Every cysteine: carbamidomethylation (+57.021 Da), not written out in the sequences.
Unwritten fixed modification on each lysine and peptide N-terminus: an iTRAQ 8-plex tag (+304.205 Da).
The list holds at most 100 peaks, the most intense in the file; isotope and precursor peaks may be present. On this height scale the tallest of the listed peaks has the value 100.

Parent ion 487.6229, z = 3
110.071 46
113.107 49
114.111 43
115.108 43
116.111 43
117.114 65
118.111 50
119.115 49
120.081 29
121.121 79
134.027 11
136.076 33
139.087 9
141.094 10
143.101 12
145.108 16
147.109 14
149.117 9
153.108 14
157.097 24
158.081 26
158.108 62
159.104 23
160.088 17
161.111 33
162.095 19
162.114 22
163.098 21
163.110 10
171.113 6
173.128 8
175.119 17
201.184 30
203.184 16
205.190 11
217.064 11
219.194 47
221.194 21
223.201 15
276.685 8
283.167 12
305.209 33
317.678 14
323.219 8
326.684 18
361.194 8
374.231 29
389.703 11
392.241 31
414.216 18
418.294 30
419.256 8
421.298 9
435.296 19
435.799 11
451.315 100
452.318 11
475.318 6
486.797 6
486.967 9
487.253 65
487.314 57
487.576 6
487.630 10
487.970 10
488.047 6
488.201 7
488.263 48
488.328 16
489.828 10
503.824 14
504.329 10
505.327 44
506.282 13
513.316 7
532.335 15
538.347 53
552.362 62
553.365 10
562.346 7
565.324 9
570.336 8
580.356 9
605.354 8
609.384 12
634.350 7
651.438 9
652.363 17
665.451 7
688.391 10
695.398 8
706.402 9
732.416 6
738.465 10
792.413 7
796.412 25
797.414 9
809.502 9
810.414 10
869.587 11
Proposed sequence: SIM[+15.9949]SGLTK
Posterior probability: 99%
Other candidates: -
Modified residues: oxidation on M3
Elemental formula: C49[13C]14H113N15[15N]2O19S
Theoretical neutral mass: 1459.8530 Da
Precursor error: -4.2 ppm
Cleavages seen: 6 of 7
Protein: Phorbol-ester/DAG-type domain-containing protein (PHATRDRAFT_43537, B7FSK0)
Species: Phaeodactylum tricornutum
Fragment annotation:
113.107 → tag reporter
114.111 → tag reporter
115.108 → tag reporter
116.111 → tag reporter
117.114 → tag reporter
118.111 → tag reporter
119.115 → tag reporter
121.121 → tag reporter
276.685 → y2^2+
305.209 → tag ion
392.241 → b1
451.315 → y1
452.318 → y1 isotope
505.327 → b2
552.362 → y2
553.365 → y2 isotope
634.350 → b3-18
652.363 → b3
665.451 → y3
732.416 → b5-64
796.412 → b5
797.414 → b5 isotope
809.502 → y5

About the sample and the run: Derived from Phaeodactylum tricornutum. Sample details: material: cells. Enzyme: trypsin. The instrument was LTQ Orbitrap Velos.